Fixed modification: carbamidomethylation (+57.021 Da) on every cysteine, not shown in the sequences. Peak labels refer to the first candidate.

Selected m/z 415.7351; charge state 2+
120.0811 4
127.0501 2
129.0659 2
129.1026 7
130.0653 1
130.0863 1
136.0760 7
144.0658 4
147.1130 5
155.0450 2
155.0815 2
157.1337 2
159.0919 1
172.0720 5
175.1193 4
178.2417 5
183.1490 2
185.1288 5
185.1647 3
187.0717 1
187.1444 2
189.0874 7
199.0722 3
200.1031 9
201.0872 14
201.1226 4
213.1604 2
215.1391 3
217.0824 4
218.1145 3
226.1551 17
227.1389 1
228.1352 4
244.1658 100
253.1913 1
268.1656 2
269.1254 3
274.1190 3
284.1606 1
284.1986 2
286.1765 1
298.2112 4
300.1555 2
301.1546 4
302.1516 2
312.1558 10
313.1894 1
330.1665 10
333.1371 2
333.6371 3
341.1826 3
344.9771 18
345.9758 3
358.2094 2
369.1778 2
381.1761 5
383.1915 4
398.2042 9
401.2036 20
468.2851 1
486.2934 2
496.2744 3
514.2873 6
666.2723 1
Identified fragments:
- y2, 218.1145
- b2, 217.0824
- b3, 330.1665
- b4, 401.2036
- b5, 514.2873
- y2-H2O, 200.1031
- y2-NH3, 201.0872
- y3-NH3, 300.1555
- b2-H2O, 199.0722
- b3-H2O, 312.1558
- b4-H2O, 383.1915
- b5-H2O, 496.2744
- a2, 189.0874
- a5, 486.2934
- int(TLA-H2O), 268.1656
- int(ALV), 284.1986
- int(TLA), 286.1765
- int(LAL), 298.2112
Assignment: DTLALVQA - 0.95
Formula: C36H63N9O13
Calculated monoisotopic mass: 829.4545 Da
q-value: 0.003
From protein: Acetate kinase (ackA, Q2RJY3)
Location: 390-397
Observed mass: 829.456 Da

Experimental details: The sample was taken from Moorella thermoacetica ATCC 39073. Sample details: strain: ATCC 39073. The digestion used trypsin. MS instrument: Orbitrap Fusion Lumos | fragmentation: HCD.